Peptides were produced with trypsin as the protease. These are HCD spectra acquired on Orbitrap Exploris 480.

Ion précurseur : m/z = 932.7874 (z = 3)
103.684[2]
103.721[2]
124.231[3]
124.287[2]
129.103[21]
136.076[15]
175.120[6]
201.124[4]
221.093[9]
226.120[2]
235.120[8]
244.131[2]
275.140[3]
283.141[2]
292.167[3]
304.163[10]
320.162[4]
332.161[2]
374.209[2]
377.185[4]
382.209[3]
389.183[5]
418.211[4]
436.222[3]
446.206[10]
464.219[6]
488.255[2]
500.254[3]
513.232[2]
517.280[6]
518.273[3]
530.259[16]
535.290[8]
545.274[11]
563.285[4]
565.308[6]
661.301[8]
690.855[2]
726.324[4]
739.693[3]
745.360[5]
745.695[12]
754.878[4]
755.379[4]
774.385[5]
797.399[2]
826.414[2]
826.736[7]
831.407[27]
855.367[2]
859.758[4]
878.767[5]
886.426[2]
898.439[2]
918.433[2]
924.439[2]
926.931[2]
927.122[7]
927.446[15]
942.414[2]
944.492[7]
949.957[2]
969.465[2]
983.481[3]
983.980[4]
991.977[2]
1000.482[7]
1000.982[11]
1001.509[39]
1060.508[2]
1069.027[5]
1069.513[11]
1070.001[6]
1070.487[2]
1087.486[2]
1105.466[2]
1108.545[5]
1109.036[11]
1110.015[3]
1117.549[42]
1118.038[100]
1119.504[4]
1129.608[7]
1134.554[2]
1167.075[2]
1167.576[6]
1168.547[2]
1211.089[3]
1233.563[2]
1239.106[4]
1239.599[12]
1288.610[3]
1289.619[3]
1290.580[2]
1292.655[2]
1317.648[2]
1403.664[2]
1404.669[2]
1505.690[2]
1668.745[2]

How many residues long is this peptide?
It contains 25 residues.

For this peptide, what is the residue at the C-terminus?
Arginine, R.

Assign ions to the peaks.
{"175.12": "y1 +R", "304.16": "y2 +E", "530.26": "y4 +PE", "661.30": "y5 +M", "774.39": "y6 +L", "831.41": "y7 +G", "944.49": "y8 +I", "1001.51": "y9 +G", "1129.61": "y10 +K", "565.31": "y10²⁺", "754.88": "y13²⁺ +ESY", "949.96": "y16²⁺ +QFD", "1000.48": "y17²⁺ +T", "1167.08": "y20²⁺ +VPH", "1239.11": "y22²⁺ +GS", "221.09": "b2 +YG", "320.16": "b3 +V", "377.19": "b4 +G", "464.22": "b5 +S", "563.29": "b6 +V", "797.40": "b8 +PH", "898.44": "b9 +T", "1288.61": "b12 +QFD", "926.93": "b17²⁺", "983.48": "b18²⁺ +I", "513.23": "y4-NH3", "446.21": "b5-H2O", "545.27": "b6-H2O", "292.17": "a3", "436.22": "a5", "535.29": "a6", "226.12": "internal-VGS-H2O", "235.12": "internal-PH", "244.13": "internal-VGS", "726.32": "internal-PHTQFD", "136.08": "immonium Y", "755.38": "y13²⁺+i", "983.98": "b18²⁺+i", "1000.98": "y17²⁺+i", "1289.62": "b12+i"}

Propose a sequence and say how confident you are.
{"YGVGSVPHTQFDESYKGIGLMPEER": "high"}

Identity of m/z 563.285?
At m/z 563.285 the ion is b6, which denotes the first 6 residues (YGVGSV), charge 1+.

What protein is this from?
AhpF family protein/thioredoxin reductase (DVU_0283, Q72FD1, Nitratidesulfovibrio vulgaris), residues 287 to 311.

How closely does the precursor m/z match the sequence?
Compared with the calculated m/z (932.7814), the error amounts to +6.4 ppm.